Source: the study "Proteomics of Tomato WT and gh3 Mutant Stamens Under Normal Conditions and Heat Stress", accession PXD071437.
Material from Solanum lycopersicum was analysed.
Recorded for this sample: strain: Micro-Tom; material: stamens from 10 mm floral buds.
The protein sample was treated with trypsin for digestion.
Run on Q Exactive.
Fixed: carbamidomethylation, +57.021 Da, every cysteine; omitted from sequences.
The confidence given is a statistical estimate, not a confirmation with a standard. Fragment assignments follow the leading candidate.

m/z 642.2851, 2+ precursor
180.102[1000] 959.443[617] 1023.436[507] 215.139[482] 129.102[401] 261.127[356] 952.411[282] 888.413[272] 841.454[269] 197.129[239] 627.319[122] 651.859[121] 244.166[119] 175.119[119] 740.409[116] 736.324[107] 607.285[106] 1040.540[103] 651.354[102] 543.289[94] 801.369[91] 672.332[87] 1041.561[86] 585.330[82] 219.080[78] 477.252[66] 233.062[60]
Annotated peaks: 175.119 y1 +R | 607.285 y5 | 736.324 y6 +E | 952.411 y8 +SE | 1023.436 y9 +A | 261.127 b2 +LM[Oxidation] | 543.289 y5-CH4SO | 672.332 y6-CH4SO | 801.369 y7-CH4SO | 959.443 y9-CH4SO | 197.129 b2-CH4SO
Candidate peptides:
1. LM[Oxidation]ASEEGDM[Oxidation]IR (99%)
PTMs: oxidation on M2 and oxidation on M9 | Monoisotopic mass: 1282.5533 Da | Matched intensity: 43% | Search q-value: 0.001 | Protein: Glycosyltransferase N-terminal domain-containing protein (A0A3Q7HCG1) | Protein positions: 413-423 | Species: Solanum lycopersicum | Observed mass: 1282.556 Da | Order taken from the database: L1-M2, S4-E5, G7-I10
Apparently also in the isolation window: EIAQTISHAANK, charge 2, m/z 641.84; its peaks: 627.319 y6 | 740.409 y7 | 841.454 y8 | 1040.540 y10